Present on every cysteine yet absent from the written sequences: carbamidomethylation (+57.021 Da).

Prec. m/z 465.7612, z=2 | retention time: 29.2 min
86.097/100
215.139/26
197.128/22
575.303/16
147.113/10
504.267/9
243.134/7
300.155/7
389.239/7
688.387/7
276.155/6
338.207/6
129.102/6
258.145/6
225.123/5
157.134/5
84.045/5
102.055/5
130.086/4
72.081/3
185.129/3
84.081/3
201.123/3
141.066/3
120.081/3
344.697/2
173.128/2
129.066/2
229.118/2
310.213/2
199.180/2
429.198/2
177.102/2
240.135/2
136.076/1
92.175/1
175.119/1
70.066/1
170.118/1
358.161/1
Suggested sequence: ELLADLEK
Probability: 0.99
Modifications: none; Formula: C41H71N9O15; Precursor mass error: +0.9 ppm; Bond coverage: 6 of 7; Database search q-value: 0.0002; Observed mass: 929.508 Da; Residues the ladder does not order: E1-L2
Peak assignments: 84.05 Imm-E-H2O; 84.08 Imm-K-NH3; 86.10 Imm-L/I; 102.06 a1+; 129.10 y1-H2O+; 130.09 y1-NH3+; 147.11 y1+; 157.13 internal LA-CO; 185.13 internal LA; 201.12 internal DL-CO; 215.14 a2+; 225.12 b2-H2O+; 229.12 internal DL; 243.13 b2+; 258.15 y2-H2O+; 276.16 y2+; 300.16 internal LAD; 338.21 b3-H2O+; 344.70 y6++; 358.16 internal DLE; 389.24 y3+; 429.20 internal ADLE; 504.27 y4+; 575.30 y5+; 688.39 y6+

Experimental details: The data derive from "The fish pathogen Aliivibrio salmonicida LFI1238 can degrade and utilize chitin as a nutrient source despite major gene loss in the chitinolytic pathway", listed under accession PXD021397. The sample derives from Aliivibrio salmonicida LFI1238. Experimental condition: strain: LFI1238; medium: minimal medium with 1% beta-chitin as sole carbon source; time: mid-exponential phase. Digest: trypsin. The instrument was Q Exactive, and the fragmentation method was HCD.